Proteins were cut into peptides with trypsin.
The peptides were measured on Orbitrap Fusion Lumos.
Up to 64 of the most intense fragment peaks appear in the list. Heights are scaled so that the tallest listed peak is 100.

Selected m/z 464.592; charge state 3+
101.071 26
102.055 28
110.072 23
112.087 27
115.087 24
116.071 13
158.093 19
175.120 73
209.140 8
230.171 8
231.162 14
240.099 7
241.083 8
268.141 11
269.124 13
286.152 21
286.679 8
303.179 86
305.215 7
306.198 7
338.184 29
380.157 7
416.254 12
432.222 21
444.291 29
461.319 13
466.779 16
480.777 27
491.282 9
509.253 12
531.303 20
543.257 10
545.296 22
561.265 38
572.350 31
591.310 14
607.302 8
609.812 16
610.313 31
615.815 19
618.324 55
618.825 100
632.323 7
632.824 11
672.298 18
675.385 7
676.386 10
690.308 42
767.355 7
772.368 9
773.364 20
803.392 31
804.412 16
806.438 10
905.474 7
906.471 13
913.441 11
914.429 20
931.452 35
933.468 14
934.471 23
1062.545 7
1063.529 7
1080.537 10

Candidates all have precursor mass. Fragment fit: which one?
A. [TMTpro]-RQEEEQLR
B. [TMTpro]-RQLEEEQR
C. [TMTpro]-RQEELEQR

The answer is B.

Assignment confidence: confident
What each peak is:
101.071  immonium Q
102.055  immonium E
112.087  immonium R-NH3
158.093  y1-NH3
175.120  y1
231.162  b1++
286.152  y2-NH3
286.679  b2-NH3++
303.179  y2
305.215  intact tag
416.254  b4++
432.222  y3
461.319  b1
480.777  b5++
543.257  y4-H2O
545.296  b6++
561.265  y4
572.350  b2-NH3
672.298  y5-H2O
690.308  y5
803.392  y6
913.441  y7-H2O
914.429  y7-NH3
931.452  y7